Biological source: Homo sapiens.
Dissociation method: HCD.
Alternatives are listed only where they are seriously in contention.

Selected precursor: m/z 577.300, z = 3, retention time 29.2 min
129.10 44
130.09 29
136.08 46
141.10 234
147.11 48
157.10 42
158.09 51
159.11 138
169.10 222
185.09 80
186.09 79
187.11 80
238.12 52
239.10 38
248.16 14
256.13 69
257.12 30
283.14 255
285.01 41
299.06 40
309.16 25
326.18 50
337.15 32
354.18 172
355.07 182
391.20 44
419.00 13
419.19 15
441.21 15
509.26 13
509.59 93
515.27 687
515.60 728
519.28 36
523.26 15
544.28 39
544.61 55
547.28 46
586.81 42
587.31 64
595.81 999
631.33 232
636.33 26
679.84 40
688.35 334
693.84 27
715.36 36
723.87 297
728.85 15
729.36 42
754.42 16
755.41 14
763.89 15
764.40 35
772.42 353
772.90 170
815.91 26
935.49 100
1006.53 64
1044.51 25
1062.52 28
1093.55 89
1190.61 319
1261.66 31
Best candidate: VSPANAPSAYPRPSSTK
Conf.: 0.99
Competing matches: -
Monoisotopic mass: 1728.8795 Da | Cleavages seen: 12 of 16 | Neutral mass: 1728.878 Da | Order not fixed by the main ion series: Y10-R12, P13-S15
Fragment ions:
595.81,y11++
515.60,y15+++ 13C
515.27,y15+++
688.35,y13++
1190.61,y11
723.87,y14++
283.14,int. PAN
631.33,y12++
169.10,b2-H2O
354.18,int. PANA
159.11,a2
935.49,y8
1093.55,y10
187.11,b2
185.09,int. SP
186.09,int. AN
256.13,int. SPA
1006.53,y9
544.61,y16+++ 13C
238.12,int. SPA-H2O
158.09,int. AN-CO
147.11,y1
136.08,imm Y
547.28,y10++
129.10,y1-H2O
586.81,y11-H2O++
157.10,int. SP-CO
679.84,y13-NH3++
544.28,y16+++
715.36,y14-NH3++
519.28,y5
1261.66,y12
257.12,int. ANA
130.09,y1-NH3
815.91,y16++
754.42,y7-H2O
419.19,int. PSAY
763.89,y15-NH3++
755.41,y7-NH3
248.16,y2